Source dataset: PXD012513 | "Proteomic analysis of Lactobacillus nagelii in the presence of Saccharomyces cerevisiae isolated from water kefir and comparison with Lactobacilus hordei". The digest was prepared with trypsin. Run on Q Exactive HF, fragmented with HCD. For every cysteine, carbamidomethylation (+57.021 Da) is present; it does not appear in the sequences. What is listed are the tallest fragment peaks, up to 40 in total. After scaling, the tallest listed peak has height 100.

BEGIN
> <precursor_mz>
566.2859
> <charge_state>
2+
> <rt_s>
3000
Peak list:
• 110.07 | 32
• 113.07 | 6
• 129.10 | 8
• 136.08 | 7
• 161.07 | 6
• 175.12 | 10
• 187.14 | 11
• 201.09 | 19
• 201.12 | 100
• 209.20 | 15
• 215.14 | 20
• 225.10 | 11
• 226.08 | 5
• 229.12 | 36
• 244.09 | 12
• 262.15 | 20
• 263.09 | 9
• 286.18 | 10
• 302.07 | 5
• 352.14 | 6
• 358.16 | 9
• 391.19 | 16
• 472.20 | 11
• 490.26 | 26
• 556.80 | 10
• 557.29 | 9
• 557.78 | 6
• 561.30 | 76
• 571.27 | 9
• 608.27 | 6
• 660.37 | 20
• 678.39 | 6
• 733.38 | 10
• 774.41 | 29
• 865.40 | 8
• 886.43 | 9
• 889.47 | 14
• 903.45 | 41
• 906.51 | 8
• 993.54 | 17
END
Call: DIENVAVESR (firm, 99%)
Modified residues: none; Chemical formula: C46H78N14O19; Intensity explained: 62%; Cleavages seen: 8 of 9; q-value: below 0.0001; Protein: Phosphopantetheine adenylyltransferase (coaD, A0A3Q8C9T2); Position in protein: 59-68; Organism: Liquorilactobacillus hordei; Observed mass: 1130.557 Da; Order taken from the database: D1-I2
Marked peaks: {"a2": 201.12, "y5": 561.30, "y8": 903.45, "b2": 229.12, "y7": 774.41, "y4": 490.26, "y2": 262.15, "y6": 660.37, "y3": 391.19, "internal-EN": 244.09, "b4": 472.20, "y1": 175.12, "b5": 571.27, "b3": 358.16, "y8-NH3": 886.43, "internal-EN-H2O": 226.08}